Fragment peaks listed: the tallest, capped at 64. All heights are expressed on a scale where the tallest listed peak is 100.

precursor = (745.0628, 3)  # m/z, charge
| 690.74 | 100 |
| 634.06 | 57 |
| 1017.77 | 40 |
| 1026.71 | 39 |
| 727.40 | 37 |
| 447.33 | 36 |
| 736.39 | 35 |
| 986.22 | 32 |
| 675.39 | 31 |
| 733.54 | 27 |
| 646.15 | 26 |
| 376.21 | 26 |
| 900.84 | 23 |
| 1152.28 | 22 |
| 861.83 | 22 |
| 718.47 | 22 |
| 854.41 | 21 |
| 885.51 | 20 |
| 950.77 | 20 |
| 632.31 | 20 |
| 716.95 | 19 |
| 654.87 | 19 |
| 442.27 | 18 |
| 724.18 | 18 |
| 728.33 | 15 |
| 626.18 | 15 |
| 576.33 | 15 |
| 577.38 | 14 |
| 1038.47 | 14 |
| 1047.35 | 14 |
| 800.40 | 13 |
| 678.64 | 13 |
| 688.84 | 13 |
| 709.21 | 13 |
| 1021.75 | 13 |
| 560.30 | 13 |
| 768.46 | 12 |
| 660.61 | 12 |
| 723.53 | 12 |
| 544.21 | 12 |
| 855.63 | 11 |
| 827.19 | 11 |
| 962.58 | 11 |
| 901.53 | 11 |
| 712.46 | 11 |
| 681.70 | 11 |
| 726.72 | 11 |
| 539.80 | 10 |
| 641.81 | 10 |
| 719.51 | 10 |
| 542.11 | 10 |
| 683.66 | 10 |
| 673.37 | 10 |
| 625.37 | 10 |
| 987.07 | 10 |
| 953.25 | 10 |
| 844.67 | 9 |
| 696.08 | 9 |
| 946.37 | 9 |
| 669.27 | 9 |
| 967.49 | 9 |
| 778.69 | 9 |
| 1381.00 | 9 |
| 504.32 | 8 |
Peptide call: [TMT6plex]-LVPLLDTGDIIIDGGNSEY
Match probability: 0.85
PTMs: a TMT 6/10/11-plex tag on the N-terminus | Theoretical neutral mass: 2232.1728 Da | Intensity explained: 29% | Bond coverage: 7 of 18 | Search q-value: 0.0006 | Termini: one end was not made by the enzyme | Order not fixed by the main ion series: L1-V2, P3-G8, D9-I10, I12-D13, N16-E18
Peak labels: 442.27 -> b2, 626.18 -> y6, 634.06 -> b10 2+, 690.74 -> b11 2+, 854.41 -> y8, 861.83 -> b15 2+, 953.25 -> b17-H2O 2+, 967.49 -> y9, 1017.77 -> b18-H2O 2+, 1026.71 -> b18 2+, 1038.47 -> b8

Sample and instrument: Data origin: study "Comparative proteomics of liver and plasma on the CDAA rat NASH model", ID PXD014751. The sample comes from Rattus norvegicus. Recorded for this sample: strain: Han Wistar (RjHan:WI); time: 12 weeks on diet; diet: CDAA and CSAA animals mixed in one TMT plex. The sample was digested using trypsin. Instrument: Orbitrap Fusion Lumos; fragmentation: CID. Fragment tolerance: 0.5 m/z.